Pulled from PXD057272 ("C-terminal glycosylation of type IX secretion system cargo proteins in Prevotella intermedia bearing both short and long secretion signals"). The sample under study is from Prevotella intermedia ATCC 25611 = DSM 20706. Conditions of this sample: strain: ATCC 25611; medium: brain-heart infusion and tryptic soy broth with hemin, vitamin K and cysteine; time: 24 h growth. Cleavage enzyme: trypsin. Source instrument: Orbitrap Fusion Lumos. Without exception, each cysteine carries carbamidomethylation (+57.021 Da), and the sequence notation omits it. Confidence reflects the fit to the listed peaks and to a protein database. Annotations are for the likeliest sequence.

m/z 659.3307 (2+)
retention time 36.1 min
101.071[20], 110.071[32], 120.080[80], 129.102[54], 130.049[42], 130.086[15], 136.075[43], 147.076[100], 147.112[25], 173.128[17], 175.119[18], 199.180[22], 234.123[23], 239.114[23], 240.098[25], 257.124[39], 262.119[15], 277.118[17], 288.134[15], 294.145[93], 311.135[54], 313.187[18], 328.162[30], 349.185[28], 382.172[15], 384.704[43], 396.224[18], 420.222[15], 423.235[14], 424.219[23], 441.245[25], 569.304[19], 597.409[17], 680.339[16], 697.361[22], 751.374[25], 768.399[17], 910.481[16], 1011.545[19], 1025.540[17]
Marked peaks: 147.076 -> y1, 294.145 -> y2, 120.080 -> imm F, 311.135 -> b3-NH3, 130.049 -> y1-NH3, 257.124 -> b2, 328.162 -> b3, 751.374 -> b7-NH3, 240.098 -> b2-NH3, 441.245 -> b4, 234.123 -> int NF-CO, 239.114 -> b2-H2O, 424.219 -> b4-NH3, 697.361 -> b6, 101.071 -> a1, 569.304 -> b5, 313.187 -> int QAL, 277.118 -> y2-NH3, 768.399 -> b7, 680.339 -> b6-NH3, 910.481 -> b9, 262.119 -> int NF, 423.235 -> b4-H2O
Proposed sequence: QQALQQAAANFQ
Conf.: secure
Molecular formula: C56H88N18O19
Calculated monoisotopic mass: 1316.6473 Da
Precursor error: -0.4 ppm
Share of listed intensity explained: 65%
Bonds covered: 9 of 11
Neutral mass: 1316.647 Da
Termini: one end was not made by the enzyme
Residues the ladder does not order: none